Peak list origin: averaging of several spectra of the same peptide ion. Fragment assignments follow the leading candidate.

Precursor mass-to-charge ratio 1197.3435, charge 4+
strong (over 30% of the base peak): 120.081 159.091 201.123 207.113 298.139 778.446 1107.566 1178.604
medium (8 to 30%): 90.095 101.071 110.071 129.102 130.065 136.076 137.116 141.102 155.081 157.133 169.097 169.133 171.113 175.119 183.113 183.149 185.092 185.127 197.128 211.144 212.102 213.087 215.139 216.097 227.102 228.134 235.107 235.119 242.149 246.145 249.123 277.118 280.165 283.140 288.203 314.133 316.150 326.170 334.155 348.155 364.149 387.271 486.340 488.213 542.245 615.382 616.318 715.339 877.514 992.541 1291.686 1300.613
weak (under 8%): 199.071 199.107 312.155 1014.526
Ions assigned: 175.119 -> y1 +R; 288.203 -> y2 +L; 387.271 -> y3 +V; 486.340 -> y4 +V; 615.382 -> y5 +E; 778.446 -> y6 +Y; 877.514 -> y7 +V; 992.541 -> y8 +D; 1107.566 -> y9 +D; 1178.604 -> y10 +A; 1291.686 -> y11 +L; 316.150 -> b3 +DIS; 298.139 -> b3-H2O; 201.123 -> a2; 141.102 -> internal-AP-CO; 157.133 -> internal-LA-CO; 169.097 -> internal-AP; 185.092 -> internal-PN(+0.98)-CO; 185.127 -> internal-LA; 199.107 -> internal-PE-CO; 207.113 -> internal-SF-CO; 213.087 -> internal-PN(+0.98); 216.097 -> internal-SQ; 227.102 -> internal-PE; 235.107 -> internal-SF; 235.119 -> internal-PH; 242.149 -> internal-QL; 249.123 -> internal-FE-CO; 277.118 -> internal-FE; 326.170 -> internal-PEV; 348.155 -> internal-FEA; 364.149 -> internal-SFE; 101.071 -> imm(Q); 110.071 -> imm(H); 120.081 -> imm(F); 136.076 -> imm(Y); 159.091 -> imm(W)
Match: DISFEAPN(+0.98)APHVFQKDWQPEVKLDLDTASSQLADDVYEVVLR 0.90
PTMs: deamidation on N8
Calculated monoisotopic mass: 4785.3450 Da
Residues whose order the peaks leave open: D1-S3, F4-Q31

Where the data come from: Species: Escherichia coli. Fragmentation mode: HCD.